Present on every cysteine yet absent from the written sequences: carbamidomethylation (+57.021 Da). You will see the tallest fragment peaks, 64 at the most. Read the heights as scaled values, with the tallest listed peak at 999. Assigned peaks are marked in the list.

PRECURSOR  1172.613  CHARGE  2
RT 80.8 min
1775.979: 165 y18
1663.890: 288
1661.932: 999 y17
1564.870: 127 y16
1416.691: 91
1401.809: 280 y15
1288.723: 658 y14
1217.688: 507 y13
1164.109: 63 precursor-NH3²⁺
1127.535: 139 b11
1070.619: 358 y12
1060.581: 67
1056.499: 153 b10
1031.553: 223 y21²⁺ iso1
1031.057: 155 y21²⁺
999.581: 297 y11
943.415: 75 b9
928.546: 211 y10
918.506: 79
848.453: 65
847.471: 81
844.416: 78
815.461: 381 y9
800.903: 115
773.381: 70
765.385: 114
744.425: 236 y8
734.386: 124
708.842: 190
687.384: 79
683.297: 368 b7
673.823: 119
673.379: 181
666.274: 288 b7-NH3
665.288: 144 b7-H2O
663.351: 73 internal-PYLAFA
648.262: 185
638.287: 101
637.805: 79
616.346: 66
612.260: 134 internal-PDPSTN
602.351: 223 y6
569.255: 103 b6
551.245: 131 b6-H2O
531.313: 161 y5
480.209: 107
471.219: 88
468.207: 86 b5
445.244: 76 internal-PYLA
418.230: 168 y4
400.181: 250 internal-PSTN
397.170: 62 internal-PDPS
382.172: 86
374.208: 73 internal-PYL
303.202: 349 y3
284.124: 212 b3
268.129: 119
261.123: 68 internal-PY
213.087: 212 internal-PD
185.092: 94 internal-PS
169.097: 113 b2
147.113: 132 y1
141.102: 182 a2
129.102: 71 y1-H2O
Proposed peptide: APDPSTNPYLAFAAIAAAALDGVK (99%)
Formula: C107H166N26O33 | Monoisotopic mass: 2343.2111 Da | Matched intensity: 77% | Backbone bonds with an ion: 19 of 23

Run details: The sample: organism: Metallosphaera javensis; material: whole cells; treatment: none (host monoculture). Protease used: trypsin. Precursors were fragmented using HCD; instrument: Orbitrap Exploris 480.